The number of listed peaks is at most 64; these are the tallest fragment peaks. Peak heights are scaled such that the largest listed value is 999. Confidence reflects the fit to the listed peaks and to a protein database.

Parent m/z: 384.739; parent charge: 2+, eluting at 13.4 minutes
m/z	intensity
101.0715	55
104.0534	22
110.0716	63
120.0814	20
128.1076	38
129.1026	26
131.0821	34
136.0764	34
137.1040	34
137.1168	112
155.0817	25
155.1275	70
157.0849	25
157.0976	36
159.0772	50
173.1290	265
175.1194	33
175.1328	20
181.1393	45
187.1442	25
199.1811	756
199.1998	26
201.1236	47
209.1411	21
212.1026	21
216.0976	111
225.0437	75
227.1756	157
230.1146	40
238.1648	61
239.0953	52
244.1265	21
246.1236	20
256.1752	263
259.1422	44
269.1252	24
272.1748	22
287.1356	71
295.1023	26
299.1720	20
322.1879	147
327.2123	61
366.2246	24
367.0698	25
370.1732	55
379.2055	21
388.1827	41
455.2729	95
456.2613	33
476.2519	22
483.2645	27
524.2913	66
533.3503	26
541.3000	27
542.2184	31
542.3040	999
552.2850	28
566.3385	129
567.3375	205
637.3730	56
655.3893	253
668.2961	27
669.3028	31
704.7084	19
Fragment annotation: 155.1275 = y1+ +K[+8.0142], 256.1752 = y2+ +T, 327.2123 = y3+ +A, 455.2729 = y5+ +AG, 542.3040 = y6+ +S, 655.3893 = y7+ +L, 227.1756 = b2+ +LL, 137.1168 = y1-H2O+, 238.1648 = y2-H2O+, 366.2246 = y4-H2O+, 524.2913 = y6-H2O+, 637.3730 = y7-H2O+, 199.1811 = a2+, 131.0821 = internal SA-CO, 159.0772 = internal SA, 173.1290 = internal LS-CO, 201.1236 = internal LS, 212.1026 = internal GAT-H2O, 216.0976 = internal SAG, 230.1146 = internal GAT, 287.1356 = internal SAGA
Likeliest peptide: LLSAGATK[+8.0142] [confident, 99%]
Elemental formula: C27[13C]6H61N7[15N]2O11
Calculated mass: 767.4633 Da
Intensity explained: 67%
Backbone bonds with an ion: 6 of 7
Taxon: Homo sapiens
Precursor neutral mass: 767.463 Da

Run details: The sample is from Homo sapiens. Sample details: strain: MKN-74; material: cells; health: stomach cancer; fraction: fraction 7. Digested with trypsin. The instrument in this experiment was Q Exactive; ions were fragmented by HCD.